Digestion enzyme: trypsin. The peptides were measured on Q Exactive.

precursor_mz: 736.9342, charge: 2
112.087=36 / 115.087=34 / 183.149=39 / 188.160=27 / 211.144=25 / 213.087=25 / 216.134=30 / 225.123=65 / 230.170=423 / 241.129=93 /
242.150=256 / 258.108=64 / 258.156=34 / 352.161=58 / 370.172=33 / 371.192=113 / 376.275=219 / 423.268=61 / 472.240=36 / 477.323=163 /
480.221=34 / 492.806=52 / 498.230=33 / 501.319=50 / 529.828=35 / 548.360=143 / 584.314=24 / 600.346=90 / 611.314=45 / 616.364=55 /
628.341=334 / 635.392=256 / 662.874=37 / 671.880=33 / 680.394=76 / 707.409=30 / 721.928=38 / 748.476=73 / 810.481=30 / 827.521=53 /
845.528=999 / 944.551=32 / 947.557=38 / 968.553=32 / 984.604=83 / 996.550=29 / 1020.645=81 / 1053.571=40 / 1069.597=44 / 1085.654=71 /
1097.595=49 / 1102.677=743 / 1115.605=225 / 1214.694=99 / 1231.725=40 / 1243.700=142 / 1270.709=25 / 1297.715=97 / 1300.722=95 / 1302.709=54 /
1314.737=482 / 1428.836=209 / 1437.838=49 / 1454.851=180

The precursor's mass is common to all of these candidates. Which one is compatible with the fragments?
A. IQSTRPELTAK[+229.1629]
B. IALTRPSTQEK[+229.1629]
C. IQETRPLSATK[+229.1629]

C
Count of matched b and y ions: 7 for A, 4 for B and 18 for C.

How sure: 0.99
Fragment matches:
112.087 R-17 immonium
183.149 int(PL-28)
211.144 int(PL)
225.123 b2-17
230.170 tag ion
242.150 b2
258.108 int(QE)
258.156 int(TR)
371.192 b3
376.275 y1
423.268 y6^2
472.240 b4
477.323 y2
492.806 y7-17^2
501.319 y7^2
548.360 y3
600.346 a5
611.314 b5-17
616.364 y9^2
628.341 b5
635.392 y4
671.880 y10-17^2
680.394 y10^2
748.476 y5
827.521 y6-18
845.528 y6
968.553 a9
984.604 y7-17
996.550 b9
1069.597 a10
1085.654 y8-17
1097.595 b10
1102.677 y8
1214.694 y9-17
1231.725 y9